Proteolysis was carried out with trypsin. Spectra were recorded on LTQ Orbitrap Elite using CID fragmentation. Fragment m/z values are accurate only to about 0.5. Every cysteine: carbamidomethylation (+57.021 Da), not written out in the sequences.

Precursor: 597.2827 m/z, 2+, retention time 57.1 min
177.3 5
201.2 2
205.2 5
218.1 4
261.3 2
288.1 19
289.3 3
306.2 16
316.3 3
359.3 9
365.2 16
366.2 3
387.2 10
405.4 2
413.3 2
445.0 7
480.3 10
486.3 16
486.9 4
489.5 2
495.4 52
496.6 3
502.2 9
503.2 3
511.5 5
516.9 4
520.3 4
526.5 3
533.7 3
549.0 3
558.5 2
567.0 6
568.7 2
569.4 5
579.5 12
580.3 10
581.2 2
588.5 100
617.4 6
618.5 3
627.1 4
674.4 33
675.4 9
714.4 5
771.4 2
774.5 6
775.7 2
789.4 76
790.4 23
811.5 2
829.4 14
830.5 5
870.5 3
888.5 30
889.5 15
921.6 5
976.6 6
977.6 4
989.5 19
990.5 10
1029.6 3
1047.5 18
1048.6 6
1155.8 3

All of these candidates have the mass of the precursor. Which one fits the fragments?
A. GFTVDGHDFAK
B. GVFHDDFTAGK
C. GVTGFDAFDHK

Candidate A. Looking at matched b and y ions, we get 19 for A, 4 for B and 4 for C.

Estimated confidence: high, 99%
Peak identities:
177.3 a2
201.2 y2-NH3
205.2 b2
218.1 y2
288.1 b3-H2O
306.2 b3
365.2 y3
366.2 y3 isotope
387.2 b4-H2O
405.4 b4
480.3 y4
486.3 y9-H2O 2+
495.4 y9 2+
502.2 b5-H2O
503.2 b5-H2O isotope
520.3 b5
588.5 prec-H2O 2+
617.4 y5
674.4 y6
675.4 y6 isotope
714.4 b7
771.4 y7-H2O
789.4 y7
790.4 y7 isotope
811.5 b8-H2O
829.4 b8
830.5 b8 isotope
870.5 y8-H2O
888.5 y8
889.5 y8 isotope
989.5 y9
990.5 y9 isotope
1029.6 b10-H2O
1047.5 b10
1048.6 b10 isotope